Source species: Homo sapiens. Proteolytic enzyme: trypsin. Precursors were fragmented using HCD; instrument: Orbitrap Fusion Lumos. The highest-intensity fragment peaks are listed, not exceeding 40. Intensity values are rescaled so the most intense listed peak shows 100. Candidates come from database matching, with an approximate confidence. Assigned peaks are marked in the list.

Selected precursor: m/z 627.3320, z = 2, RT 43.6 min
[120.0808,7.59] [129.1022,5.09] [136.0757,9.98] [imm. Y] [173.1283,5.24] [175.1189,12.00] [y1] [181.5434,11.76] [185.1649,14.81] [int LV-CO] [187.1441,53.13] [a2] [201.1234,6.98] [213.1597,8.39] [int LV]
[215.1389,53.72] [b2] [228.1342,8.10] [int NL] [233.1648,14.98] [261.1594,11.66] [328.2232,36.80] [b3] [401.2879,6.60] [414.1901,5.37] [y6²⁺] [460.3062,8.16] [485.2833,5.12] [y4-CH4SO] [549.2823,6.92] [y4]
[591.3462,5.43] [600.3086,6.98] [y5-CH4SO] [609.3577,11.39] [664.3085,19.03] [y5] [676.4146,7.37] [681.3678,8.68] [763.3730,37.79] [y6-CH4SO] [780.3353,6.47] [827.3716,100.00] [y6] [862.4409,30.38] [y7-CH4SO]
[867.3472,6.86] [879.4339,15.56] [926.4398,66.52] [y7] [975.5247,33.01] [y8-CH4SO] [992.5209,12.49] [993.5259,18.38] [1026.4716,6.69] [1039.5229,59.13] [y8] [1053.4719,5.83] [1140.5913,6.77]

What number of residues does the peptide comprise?
It has 10 residues.

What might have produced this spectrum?
TLLVYDM[+15.9949]NLR
Estimated confidence: high
Alternatives: none close

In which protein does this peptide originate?
THO complex subunit 7 (THOC7, Q6I9Y2), residues 67 to 76.

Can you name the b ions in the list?
b2 and b3.

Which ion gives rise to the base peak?
The peak at m/z 827.3716 is assigned to y6, which represents the last 6 residues (YDMNLR), charge 1+.